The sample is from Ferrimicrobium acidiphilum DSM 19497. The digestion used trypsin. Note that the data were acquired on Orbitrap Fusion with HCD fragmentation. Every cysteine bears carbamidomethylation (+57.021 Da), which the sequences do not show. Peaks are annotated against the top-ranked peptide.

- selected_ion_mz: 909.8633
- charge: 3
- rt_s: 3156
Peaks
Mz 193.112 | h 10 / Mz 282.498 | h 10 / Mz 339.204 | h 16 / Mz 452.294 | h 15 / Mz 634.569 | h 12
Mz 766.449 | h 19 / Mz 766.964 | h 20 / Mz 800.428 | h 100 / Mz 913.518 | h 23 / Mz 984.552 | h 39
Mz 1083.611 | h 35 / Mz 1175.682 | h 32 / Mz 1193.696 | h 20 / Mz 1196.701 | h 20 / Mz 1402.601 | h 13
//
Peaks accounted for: 800.428 [y8], 984.552 [y10], 1083.611 [y11], 1175.682 [b14-H2O], 913.518 [y9], 1196.701 [y12], 1193.696 [b14], 339.204 [internal-LPQ]
Top candidate: TPAAVAGVGLAATLPQLLVALPAGLATDR - 60%